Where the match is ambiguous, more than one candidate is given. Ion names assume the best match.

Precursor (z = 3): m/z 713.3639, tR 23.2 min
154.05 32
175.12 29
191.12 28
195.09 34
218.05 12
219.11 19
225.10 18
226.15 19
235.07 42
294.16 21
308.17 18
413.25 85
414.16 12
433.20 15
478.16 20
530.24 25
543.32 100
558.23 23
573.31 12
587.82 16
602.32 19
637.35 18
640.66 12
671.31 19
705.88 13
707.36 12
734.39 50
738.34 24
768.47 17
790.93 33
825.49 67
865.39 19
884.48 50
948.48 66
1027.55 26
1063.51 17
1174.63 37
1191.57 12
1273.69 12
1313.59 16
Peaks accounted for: 175.12 -> y1 +R | 543.32 -> y5 | 768.47 -> y7 +PK | 825.49 -> y8 +G | 413.25 -> y8^2+ | 1027.55 -> y10 +SD | 1174.63 -> y11 +F | 587.82 -> y11^2+ | 1273.69 -> y12 +V | 637.35 -> y12^2+ | 705.88 -> y13^2+ +H | 734.39 -> y14^2+ +G | 790.93 -> y15^2+ +L | 602.32 -> y17^3+ +SH | 640.66 -> y18^3+ +D | 219.11 -> b2 +FA | 558.23 -> b5 +DSH | 671.31 -> b6 +L | 865.39 -> b8 +GH | 433.20 -> b8^2+ | 1313.59 -> b12 | 191.12 -> a2 | 530.24 -> a5 | 707.36 -> p-H2O^3+ | 195.09 -> internal-GH | 225.10 -> internal-SH | 226.15 -> internal-PK | 294.16 -> internal-GHV | 308.17 -> internal-HLG
Sequence: FADSHLGHVFSDGPKPTGLR
Conf.: very strong, 99%
PTMs: none
Calculated monoisotopic mass: 2137.0705 Da
Error: -0.3 ppm
Matched intensity: 73%
Residues the ladder does not order: F1-A2, S4-H5, S11-D12, P14-K15, P16-L19
Another precursor seems to contribute: SM[Oxidation]QDPISDM[Oxidation]LTR/2 at m/z 713.32, with 235.07 -> b2 | 478.16 -> b4 | 738.34 -> y6 | 948.48 -> y8 | 1063.51 -> y9 | 1191.57 -> y10

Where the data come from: The material is from Aliivibrio salmonicida LFI1238. Recorded for this sample: strain: LFI1238; medium: minimal medium with 1% beta-chitin as sole carbon source; time: mid-exponential phase. The proteins had been digested by trypsin. Acquisition: HCD on Q Exactive.